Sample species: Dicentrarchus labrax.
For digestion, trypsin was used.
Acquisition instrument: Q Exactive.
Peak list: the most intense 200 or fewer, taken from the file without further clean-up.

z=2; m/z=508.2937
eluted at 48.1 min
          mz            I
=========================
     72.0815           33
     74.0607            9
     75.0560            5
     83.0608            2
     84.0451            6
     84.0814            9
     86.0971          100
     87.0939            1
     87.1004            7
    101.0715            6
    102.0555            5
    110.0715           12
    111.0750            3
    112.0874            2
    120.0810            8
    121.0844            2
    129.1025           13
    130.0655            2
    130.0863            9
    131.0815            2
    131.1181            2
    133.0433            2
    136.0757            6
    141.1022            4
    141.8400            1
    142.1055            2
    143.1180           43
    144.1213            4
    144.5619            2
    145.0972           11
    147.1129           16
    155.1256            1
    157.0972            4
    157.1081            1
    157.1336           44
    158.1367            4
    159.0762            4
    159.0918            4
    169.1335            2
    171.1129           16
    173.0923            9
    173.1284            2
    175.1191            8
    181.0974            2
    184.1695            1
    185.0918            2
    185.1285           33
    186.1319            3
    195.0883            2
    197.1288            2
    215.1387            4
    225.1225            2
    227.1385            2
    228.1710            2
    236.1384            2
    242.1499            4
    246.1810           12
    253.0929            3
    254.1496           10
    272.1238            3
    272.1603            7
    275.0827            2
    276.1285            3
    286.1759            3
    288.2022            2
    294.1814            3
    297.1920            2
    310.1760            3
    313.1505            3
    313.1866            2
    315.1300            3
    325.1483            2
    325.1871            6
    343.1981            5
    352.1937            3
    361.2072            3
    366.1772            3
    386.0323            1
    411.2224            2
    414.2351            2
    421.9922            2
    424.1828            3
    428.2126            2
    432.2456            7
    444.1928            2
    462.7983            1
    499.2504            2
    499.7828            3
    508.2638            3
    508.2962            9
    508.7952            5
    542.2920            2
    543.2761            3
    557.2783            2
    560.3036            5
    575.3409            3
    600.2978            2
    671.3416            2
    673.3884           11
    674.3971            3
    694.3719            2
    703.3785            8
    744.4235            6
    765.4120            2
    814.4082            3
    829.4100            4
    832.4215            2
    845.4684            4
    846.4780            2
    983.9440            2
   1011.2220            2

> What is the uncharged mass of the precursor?
From (m/z − 1.00728) × 2 we get 1014.573 Da.

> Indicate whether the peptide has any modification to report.
Negative.

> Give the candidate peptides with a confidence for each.
GITALQADVK (very high, 99%)

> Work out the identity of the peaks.
72.08 = Imm-V | 74.06 = Imm-T | 84.05 = Imm-Q-NH3 | 84.08 = Imm-K-NH3 | 86.10 = Imm-L/I | 87.10 = Imm-L/I isotope | 101.07 = Imm-Q | 129.10 = y1-H2O | 130.09 = y1-NH3 | 143.12 = a2 | 144.12 = a2 isotope | 145.10 = int(TA-CO) | 147.11 = y1 | 157.13 = int(AL-CO) | 158.14 = int(AL-CO) isotope | 171.11 = b2 | 173.09 = int(TA) | 185.13 = int(AL) | 186.13 = int(AL) isotope | 197.13 = int(IT-H2O) | 215.14 = int(IT) | 228.17 = y2-H2O | 242.15 = int(LQ) | 246.18 = y2 | 254.15 = b3-H2O | 272.16 = b3 | 286.18 = int(ITA) | 313.19 = int(ALQ) | 315.13 = int(QAD) | 325.19 = b4-H2O | 343.20 = b4 | 361.21 = y3 | 414.24 = y4-H2O | 428.21 = int(LQAD) | 432.25 = y4 | 499.78 = precursor-NH3++ | 508.30 = precursor++ | 508.80 = precursor++ isotope | 542.29 = y5-H2O | 543.28 = y5-NH3 | 560.30 = y5 | 673.39 = y6 | 674.40 = y6 isotope | 744.42 = y7 | 845.47 = y8 | 846.48 = y8 isotope